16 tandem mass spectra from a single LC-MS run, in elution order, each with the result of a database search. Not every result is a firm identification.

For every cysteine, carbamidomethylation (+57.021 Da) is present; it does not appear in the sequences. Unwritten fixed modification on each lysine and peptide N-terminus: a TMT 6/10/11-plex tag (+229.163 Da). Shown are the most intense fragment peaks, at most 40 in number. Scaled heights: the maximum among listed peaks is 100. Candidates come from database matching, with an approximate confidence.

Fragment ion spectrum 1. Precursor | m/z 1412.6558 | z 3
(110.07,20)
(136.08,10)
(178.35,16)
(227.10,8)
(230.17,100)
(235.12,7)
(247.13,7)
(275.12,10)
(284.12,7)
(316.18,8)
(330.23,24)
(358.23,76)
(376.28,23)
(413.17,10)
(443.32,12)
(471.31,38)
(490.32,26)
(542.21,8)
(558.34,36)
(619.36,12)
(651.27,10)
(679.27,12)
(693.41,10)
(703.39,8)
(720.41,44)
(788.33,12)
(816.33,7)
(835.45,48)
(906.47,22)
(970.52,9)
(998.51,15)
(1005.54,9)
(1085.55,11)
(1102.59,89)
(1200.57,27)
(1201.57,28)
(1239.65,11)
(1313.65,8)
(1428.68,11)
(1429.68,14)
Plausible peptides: {"QISYNYSDLDQSN(deam)VTEETPEGEEHHPVADTENK as its M+1 isotope": "50%", "QISYNYSDLDQSNVTEETPEGEEHHPVADTENK as its M+2 isotope": "25%", "QISYNYSDLDQ(deam)SNVTEETPEGEEHHPVADTENK as its M+1 isotope": "15%"}
Observed mass: 4234.946 Da (M+1 peak)
Assigned peaks (best match): imm. H at 110.07, imm. Y at 136.08, int PE at 227.10, intact tag at 230.17, int HP at 235.12, int HH-CO at 247.13, int HH at 275.12, int PEG at 284.12, a1 at 330.23, b1 at 358.23, y1 at 376.28, int PEGE at 413.17, a2 at 443.32, b2 at 471.31, y2 at 490.32, int PEGEE at 542.21, b3 at 558.34, y3 at 619.36, int PEGEEH at 679.27, b4-H2O at 703.39, y4 at 720.41, b5 at 835.45, y6 at 906.47, a6 at 970.52, b6 at 998.51, y7 at 1005.54, y8 at 1102.59, b8 at 1200.57, b8 M+1 at 1201.57, y9 at 1239.65, b9 at 1313.65, b10 at 1428.68, b10 M+1 at 1429.68

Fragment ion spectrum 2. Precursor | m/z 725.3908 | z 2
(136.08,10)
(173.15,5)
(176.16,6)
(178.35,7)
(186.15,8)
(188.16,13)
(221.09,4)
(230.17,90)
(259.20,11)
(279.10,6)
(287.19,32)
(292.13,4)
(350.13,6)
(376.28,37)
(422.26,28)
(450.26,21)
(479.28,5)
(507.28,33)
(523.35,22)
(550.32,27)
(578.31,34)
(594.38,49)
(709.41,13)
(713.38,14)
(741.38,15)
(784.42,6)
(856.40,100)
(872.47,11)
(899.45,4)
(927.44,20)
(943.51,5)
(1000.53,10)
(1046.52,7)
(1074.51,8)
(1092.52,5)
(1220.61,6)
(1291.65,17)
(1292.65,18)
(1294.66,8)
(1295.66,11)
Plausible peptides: {"GYGAYDAFK": "99%"}
PTMs: only the fixed ones
Mass error: -2.4 ppm
Bond coverage: 8 of 8
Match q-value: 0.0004
Observed mass: 1448.767 Da
Assigned peaks: imm. Y at 136.08, int YG at 221.09, intact tag at 230.17, a1 at 259.20, int YD at 279.10, b1 at 287.19, int YGA at 292.13, int AYD at 350.13, y1 at 376.28, a2 at 422.26, b2 at 450.26, a3 at 479.28, b3 at 507.28, y2 at 523.35, a4 at 550.32, b4 at 578.31, y3 at 594.38, y4 at 709.41, a5 at 713.38, b5 at 741.38, b6 at 856.40, y5 at 872.47, a7 at 899.45, b7 at 927.44, y6 at 943.51, y7 at 1000.53, a8 at 1046.52, b8 at 1074.51

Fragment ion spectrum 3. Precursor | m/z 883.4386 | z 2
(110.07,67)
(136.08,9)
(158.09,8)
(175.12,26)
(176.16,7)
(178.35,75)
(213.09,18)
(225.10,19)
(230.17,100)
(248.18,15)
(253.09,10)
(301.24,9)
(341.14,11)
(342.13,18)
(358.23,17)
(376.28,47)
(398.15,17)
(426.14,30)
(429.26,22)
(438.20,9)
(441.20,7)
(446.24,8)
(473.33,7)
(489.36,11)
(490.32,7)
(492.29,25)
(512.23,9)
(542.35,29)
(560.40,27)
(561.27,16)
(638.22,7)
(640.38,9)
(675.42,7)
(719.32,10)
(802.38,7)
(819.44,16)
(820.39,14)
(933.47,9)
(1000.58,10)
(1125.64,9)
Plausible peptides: {"TDN(deam)TGTLPEDVAFR": "85%"}
PTMs: deamidation on N3
Mass error: -6.0 ppm
Bond coverage: 6 of 13
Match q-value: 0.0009
Observed mass: 1764.863 Da
Assigned peaks: y1-NH3 at 158.09, y1 at 175.12, intact tag at 230.17, b2 at 446.24, y4 at 492.29, b3 at 561.27, b6-H2O at 802.38, b6 at 820.39, b7 at 933.47

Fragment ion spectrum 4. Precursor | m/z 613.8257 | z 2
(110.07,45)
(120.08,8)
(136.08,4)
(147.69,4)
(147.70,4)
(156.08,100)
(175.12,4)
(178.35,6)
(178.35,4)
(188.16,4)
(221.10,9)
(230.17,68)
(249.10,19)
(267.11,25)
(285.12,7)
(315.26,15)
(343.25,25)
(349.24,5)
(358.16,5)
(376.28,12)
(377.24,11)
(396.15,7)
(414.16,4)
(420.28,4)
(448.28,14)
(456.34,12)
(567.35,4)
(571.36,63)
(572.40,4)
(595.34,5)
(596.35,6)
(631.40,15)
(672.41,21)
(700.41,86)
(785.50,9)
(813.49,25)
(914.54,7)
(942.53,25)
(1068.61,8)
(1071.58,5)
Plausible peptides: {"ILDEIEEH": "99%"}
PTMs: only the fixed ones
Mass error: -2.0 ppm
Bond coverage: 7 of 7
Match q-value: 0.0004
Observed mass: 1225.637 Da
Assigned peaks: imm. H at 110.07, y1 at 156.08, intact tag at 230.17, y2-H2O at 267.11, y2 at 285.12, a1 at 315.26, b1 at 343.25, int LDE at 358.16, y3-H2O at 396.15, y3 at 414.16, b2 at 456.34, b3 at 571.36, a4 at 672.41, b4 at 700.41, a5 at 785.50, b5 at 813.49, a6 at 914.54, b6 at 942.53, b7 at 1071.58

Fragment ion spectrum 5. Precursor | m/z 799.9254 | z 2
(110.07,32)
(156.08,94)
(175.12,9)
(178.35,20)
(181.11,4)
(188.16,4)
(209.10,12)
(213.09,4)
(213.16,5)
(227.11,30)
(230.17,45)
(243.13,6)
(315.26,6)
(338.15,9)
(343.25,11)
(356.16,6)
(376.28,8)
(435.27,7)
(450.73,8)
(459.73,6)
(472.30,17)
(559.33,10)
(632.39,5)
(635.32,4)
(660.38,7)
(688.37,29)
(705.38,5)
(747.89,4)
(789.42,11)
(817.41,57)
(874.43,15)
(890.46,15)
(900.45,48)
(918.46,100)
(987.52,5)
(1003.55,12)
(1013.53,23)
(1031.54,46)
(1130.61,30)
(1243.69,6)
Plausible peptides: {"LESEETIVLEAH": "99%"}
PTMs: only the fixed ones
Mass error: -2.5 ppm
Bond coverage: 11 of 11
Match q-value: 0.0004
Observed mass: 1597.836 Da
Assigned peaks: imm. H at 110.07, y1 at 156.08, y2-H2O at 209.10, int IV at 213.16, y2 at 227.11, intact tag at 230.17, int LE at 243.13, a1 at 315.26, y3-H2O at 338.15, b1 at 343.25, y3 at 356.16, b2 at 472.30, b3 at 559.33, a4 at 660.38, b4 at 688.37, a5 at 789.42, b5 at 817.41, a6 at 890.46, b6-H2O at 900.45, b6 at 918.46, a7 at 1003.55, b7-H2O at 1013.53, b7 at 1031.54, b8 at 1130.61, b9 at 1243.69

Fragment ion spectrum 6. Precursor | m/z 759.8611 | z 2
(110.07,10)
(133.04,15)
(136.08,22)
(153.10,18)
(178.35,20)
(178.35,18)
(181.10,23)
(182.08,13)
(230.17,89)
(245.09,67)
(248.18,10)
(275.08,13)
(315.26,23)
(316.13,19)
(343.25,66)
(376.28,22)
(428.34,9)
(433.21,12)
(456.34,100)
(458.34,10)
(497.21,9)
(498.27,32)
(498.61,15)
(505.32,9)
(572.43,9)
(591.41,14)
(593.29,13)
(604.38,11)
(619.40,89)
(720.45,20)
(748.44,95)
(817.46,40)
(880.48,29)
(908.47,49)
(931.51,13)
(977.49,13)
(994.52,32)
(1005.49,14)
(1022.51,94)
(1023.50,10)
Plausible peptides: {"LLYECNPM(ox)AY": "90%", "LLYECNP(ox)MAY": "10%"}
PTMs: oxidation on M8
Mass error: -1.4 ppm
Bond coverage: 7 of 9
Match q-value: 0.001
Observed mass: 1517.708 Da
Assigned peaks (best match): imm. C(cam) at 133.04, imm. Y at 136.08, y1 at 182.08, intact tag at 230.17, int PM(ox) at 245.09, int CN at 275.08, a1 at 315.26, int PM(ox)A at 316.13, b1 at 343.25, a2 at 428.34, y4-CH4SO at 433.21, b2 at 456.34, y4 at 497.21, a3 at 591.41, b3 at 619.40, a4 at 720.45, b4 at 748.44, a5 at 880.48, b5 at 908.47, a6 at 994.52, b6-NH3 at 1005.49, b6 at 1022.51

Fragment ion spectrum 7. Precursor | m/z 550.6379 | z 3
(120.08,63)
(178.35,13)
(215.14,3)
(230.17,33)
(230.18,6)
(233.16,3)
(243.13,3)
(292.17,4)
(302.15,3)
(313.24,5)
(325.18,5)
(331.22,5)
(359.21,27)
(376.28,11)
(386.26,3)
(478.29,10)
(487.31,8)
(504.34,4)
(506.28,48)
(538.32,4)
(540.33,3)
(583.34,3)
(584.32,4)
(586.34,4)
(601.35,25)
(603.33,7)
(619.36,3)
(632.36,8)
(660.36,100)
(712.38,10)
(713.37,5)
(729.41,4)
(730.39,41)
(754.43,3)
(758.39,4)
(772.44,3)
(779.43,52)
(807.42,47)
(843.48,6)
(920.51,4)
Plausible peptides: {"EFPGFLEN(-nh3)QK": "70%"}
Observed mass: 1648.892 Da
Assigned peaks: imm. F at 120.08, int LE-CO at 215.14, intact tag at 230.17, int LE at 243.13, int FPG at 302.15, a1 at 331.22, b1 at 359.21, y1 at 376.28, a2 at 478.29, y2-NH3 at 487.31, y2 at 504.34, b2 at 506.28, y3-H2O at 583.34, y3-NH3 at 584.32, y3 at 601.35, b3 at 603.33, a4 at 632.36, b4 at 660.36, y4-H2O at 712.38, y4-NH3 at 713.37, y4 at 730.39, a5 at 779.43, b5 at 807.42, y5 at 843.48, b6 at 920.51

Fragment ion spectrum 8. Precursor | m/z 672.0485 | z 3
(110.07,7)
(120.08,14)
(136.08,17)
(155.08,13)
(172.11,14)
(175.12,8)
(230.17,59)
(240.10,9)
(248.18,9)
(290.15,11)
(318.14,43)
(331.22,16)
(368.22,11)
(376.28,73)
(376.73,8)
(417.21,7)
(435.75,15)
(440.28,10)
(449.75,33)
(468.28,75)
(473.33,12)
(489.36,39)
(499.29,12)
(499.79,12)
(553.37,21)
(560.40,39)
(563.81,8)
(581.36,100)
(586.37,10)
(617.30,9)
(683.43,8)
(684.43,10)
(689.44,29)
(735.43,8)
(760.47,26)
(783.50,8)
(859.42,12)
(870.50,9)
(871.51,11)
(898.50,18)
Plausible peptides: no reliable match
Observed mass: 2013.124 Da

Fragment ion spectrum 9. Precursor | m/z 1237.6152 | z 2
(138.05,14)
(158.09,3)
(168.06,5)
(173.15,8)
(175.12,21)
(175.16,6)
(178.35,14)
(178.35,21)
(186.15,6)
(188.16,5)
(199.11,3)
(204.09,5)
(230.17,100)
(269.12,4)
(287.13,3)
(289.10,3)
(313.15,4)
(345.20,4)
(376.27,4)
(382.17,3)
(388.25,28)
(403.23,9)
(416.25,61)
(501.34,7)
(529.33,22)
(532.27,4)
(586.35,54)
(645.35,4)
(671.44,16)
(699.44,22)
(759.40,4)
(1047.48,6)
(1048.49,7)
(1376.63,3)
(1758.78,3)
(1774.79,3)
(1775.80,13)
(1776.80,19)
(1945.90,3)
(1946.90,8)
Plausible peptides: {"WIGLPTNSAQ(deam)ECQNLEVER": "55%", "WIGLPTNSAQECQNLEVER as its M+1 isotope": "15%", "WIGLPTNSAQECQ(deam)NLEVER": "15%", "WIGLPTN(deam)SAQECQNLEVER": "10%"}
Observed mass: 2473.216 Da
Assigned peaks (best match): y1-NH3 at 158.09, y1 at 175.12, int PT at 199.11, intact tag at 230.17, y2-NH3 at 287.13, int CQ at 289.10, int PTN at 313.15, a1 at 388.25, y3 at 403.23, b1 at 416.25, a2 at 501.34, b2 at 529.33, y4 at 532.27, b3 at 586.35, y5 at 645.35, a4 at 671.44, b4 at 699.44, y6 at 759.40, y8 at 1047.48, y8 M+1 at 1048.49, y15 at 1775.80, y15 M+1 at 1776.80, y17 at 1945.90

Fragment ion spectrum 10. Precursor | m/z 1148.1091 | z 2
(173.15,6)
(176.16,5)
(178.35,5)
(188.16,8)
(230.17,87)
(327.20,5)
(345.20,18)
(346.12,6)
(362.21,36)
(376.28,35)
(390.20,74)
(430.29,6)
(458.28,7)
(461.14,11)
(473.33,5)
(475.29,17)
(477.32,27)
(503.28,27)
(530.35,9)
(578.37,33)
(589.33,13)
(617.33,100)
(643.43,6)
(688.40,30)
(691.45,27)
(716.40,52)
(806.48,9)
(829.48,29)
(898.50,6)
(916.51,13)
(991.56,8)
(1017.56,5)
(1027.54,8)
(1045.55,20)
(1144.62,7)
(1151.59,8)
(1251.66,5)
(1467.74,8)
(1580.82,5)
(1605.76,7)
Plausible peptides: {"CINVLSEVCGQDITTK": "99%"}
PTMs: only the fixed ones
Mass error: +0.9 ppm
Bond coverage: 14 of 15
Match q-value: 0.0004
Observed mass: 2294.204 Da
Assigned peaks: intact tag at 230.17, int INV at 327.20, int CGQ at 346.12, a1 at 362.21, y1 at 376.28, b1 at 390.20, int CGQD at 461.14, a2 at 475.29, y2 at 477.32, b2 at 503.28, y3 at 578.37, a3 at 589.33, b3 at 617.33, a4 at 688.40, y4 at 691.45, b4 at 716.40, y5 at 806.48, b5 at 829.48, b6-H2O at 898.50, b6 at 916.51, y7 at 991.56, a7 at 1017.56, b7-H2O at 1027.54, b7 at 1045.55, b8 at 1144.62, y8 at 1151.59

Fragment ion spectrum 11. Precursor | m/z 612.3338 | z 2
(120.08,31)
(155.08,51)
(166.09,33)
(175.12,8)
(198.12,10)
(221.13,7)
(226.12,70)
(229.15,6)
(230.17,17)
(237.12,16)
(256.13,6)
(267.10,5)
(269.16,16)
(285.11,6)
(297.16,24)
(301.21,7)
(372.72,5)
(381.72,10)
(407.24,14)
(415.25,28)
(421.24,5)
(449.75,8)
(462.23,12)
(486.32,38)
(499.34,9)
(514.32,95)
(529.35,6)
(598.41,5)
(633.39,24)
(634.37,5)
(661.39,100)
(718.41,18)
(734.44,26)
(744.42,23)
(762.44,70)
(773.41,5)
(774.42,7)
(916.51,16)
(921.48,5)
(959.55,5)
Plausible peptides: {"AGGVFTPGAAF": "99%"}
PTMs: only the fixed ones
Mass error: -1.5 ppm
Bond coverage: 8 of 10
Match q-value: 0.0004
Observed mass: 1222.653 Da
Assigned peaks: imm. F at 120.08, int PG at 155.08, y1 at 166.09, int PGA at 226.12, intact tag at 230.17, y2 at 237.12, int TPG at 256.13, int PGAA at 297.16, b1 at 301.21, b3 at 415.25, y5 at 462.23, a4 at 486.32, b4 at 514.32, a5 at 633.39, b5 at 661.39, a6 at 734.44, b6-H2O at 744.42, b6 at 762.44, b8 at 916.51

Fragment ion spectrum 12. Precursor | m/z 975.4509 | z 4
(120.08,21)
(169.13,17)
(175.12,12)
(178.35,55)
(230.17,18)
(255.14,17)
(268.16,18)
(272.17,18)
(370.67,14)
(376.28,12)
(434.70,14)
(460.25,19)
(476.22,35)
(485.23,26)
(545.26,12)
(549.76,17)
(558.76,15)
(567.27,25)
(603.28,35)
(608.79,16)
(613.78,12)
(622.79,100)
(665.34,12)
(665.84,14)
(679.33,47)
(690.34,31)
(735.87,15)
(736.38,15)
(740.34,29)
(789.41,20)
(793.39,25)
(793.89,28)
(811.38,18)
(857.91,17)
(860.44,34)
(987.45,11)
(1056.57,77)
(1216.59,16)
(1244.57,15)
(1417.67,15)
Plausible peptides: {"EEDHAGTFQIIDEEETQFMSNCPVAVTESTPR as its M+2 isotope": "98%"}
PTMs: only the fixed ones
Bond coverage: 20 of 31
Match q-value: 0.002
Observed mass: 3897.774 Da (M+2 peak)
Assigned peaks: imm. F at 120.08, y1 at 175.12, intact tag at 230.17, y2-NH3 at 255.14, int PVA at 268.16, y2 at 272.17, b4++ at 370.67, b6++ at 434.70, y4 at 460.25, b7-H2O++ at 476.22, b7++ at 485.23, b8-H2O++ at 549.76, b8++ at 558.76, b3 at 603.28, b9-H2O++ at 613.78, b9++ at 622.79, b10++ at 679.33, y6 at 690.34, b11++ at 735.87, b11++ M+1 at 736.38, b4 at 740.34, y7 at 789.41, b12++ at 793.39, b12++ M+1 at 793.89, b5 at 811.38, b13++ at 857.91, y8 at 860.44, y10 at 1056.57, y11 at 1216.59, b9 at 1244.57, y13 at 1417.67

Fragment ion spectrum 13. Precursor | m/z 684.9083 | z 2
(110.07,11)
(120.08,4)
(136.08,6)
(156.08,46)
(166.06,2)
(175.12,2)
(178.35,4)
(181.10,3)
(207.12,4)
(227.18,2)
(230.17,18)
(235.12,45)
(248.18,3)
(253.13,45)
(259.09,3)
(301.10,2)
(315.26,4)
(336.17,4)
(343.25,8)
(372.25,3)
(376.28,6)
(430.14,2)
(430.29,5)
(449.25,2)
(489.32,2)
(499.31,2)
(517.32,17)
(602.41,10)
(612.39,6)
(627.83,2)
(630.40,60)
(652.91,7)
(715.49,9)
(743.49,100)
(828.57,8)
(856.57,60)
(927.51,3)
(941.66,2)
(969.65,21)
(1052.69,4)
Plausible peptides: {"LSSLIILM(ox)PH": "99%"}
PTMs: oxidation on M8
Mass error: -2.1 ppm
Bond coverage: 9 of 9
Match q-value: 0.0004
Observed mass: 1367.802 Da
Assigned peaks: imm. H at 110.07, y1 at 156.08, int LI at 227.18, intact tag at 230.17, y2-H2O at 235.12, y2 at 253.13, a1 at 315.26, y3-CH4SO at 336.17, b1 at 343.25, b2 at 430.29, y4-CH4SO at 449.25, a3 at 489.32, b3-H2O at 499.31, b3 at 517.32, a4 at 602.41, b4-H2O at 612.39, b4 at 630.40, p-CH4SO++ at 652.91, a5 at 715.49, b5 at 743.49, a6 at 828.57, b6 at 856.57, a7 at 941.66, b7 at 969.65, b8-CH4SO at 1052.69

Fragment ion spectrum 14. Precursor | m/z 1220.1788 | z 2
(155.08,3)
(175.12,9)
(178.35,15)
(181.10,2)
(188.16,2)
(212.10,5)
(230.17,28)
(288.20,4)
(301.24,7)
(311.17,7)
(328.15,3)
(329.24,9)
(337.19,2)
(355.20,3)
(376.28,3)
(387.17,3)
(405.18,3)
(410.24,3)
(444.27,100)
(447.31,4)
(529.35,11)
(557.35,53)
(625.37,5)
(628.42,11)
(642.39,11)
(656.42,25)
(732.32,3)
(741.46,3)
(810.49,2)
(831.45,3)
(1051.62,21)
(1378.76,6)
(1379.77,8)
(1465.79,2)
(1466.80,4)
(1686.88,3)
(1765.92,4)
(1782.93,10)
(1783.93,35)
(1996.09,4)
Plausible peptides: {"VDLVPGYSPTEPNVVPVSALR as its M+1 isotope": "99%"}
PTMs: only the fixed ones
Bond coverage: 12 of 20
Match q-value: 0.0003
Observed mass: 2438.343 Da (M+1 peak)
Assigned peaks: int PG at 155.08, y1 at 175.12, int PN at 212.10, intact tag at 230.17, y2 at 288.20, a1 at 301.24, int PNV at 311.17, int PTE at 328.15, b1 at 329.24, int PVSA at 355.20, int PGYS at 405.18, int PNVV at 410.24, b2 at 444.27, a3 at 529.35, b3 at 557.35, y6-NH3 at 625.37, a4 at 628.42, y6 at 642.39, b4 at 656.42, y7 at 741.46, b6 at 810.49, y10 at 1051.62, y13 at 1378.76, y13 M+1 at 1379.77, y14 at 1465.79, y14 M+1 at 1466.80, y17-NH3 at 1765.92, y17 at 1782.93, y17 M+1 at 1783.93

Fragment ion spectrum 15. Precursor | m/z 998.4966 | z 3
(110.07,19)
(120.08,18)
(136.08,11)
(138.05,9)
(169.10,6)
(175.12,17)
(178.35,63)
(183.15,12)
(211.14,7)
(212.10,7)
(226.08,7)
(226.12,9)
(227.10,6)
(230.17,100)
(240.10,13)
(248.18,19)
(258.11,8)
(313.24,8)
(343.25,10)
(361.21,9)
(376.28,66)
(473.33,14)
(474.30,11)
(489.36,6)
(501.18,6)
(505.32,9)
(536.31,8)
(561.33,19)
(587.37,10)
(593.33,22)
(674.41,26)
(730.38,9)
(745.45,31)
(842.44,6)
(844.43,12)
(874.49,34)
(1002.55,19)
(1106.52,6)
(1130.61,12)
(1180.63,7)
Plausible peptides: {"MLSLAEQQLVDCAQAFN(deam)NHGCK": "70%", "MLSLAEQQLVDCAQAFNNHGCK as its M+1 isotope": "25%"}
Observed mass: 2992.468 Da
Assigned peaks (best match): imm. H at 110.07, imm. F at 120.08, intact tag at 230.17, int EQ-H2O at 240.10, int EQ at 258.11, b1 at 361.21, y1 at 376.28, b2 at 474.30, y2 at 536.31, b3 at 561.33, y3 at 593.33, b4 at 674.41, y4 at 730.38, b5 at 745.45, y5 at 844.43, b6 at 874.49, b7 at 1002.55, y7 at 1106.52, b8 at 1130.61

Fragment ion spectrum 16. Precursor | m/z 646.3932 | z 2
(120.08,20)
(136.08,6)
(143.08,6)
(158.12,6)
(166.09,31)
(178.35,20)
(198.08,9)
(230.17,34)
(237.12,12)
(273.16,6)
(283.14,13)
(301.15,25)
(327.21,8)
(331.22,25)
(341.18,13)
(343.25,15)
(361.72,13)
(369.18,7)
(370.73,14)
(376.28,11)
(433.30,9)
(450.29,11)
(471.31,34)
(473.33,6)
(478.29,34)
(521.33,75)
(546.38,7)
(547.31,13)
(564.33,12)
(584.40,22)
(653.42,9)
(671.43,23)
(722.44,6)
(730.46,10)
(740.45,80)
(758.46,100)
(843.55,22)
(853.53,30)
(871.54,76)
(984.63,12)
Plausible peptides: {"IQLSSLIAAF": "99%"}
PTMs: only the fixed ones
Mass error: -2.5 ppm
Bond coverage: 9 of 9
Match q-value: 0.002
Observed mass: 1290.772 Da
Assigned peaks: imm. F at 120.08, int AA at 143.08, y1 at 166.09, intact tag at 230.17, y2 at 237.12, b1 at 343.25, b2 at 471.31, b3 at 584.40, b4-H2O at 653.42, b4 at 671.43, a5 at 730.46, b5-H2O at 740.45, b5 at 758.46, a6 at 843.55, b6-H2O at 853.53, b6 at 871.54, b7 at 984.63

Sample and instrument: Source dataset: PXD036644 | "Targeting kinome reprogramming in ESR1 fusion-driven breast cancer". Species listed for the study: Homo sapiens and Mus musculus. Sample conditions: material: patient-derived xenograft tumor; clinical group: ER-positive breast cancer; fraction: 05. Proteins were subjected to digestion with trypsin. MS2 spectra: HCD, acquired on LTQ Orbitrap.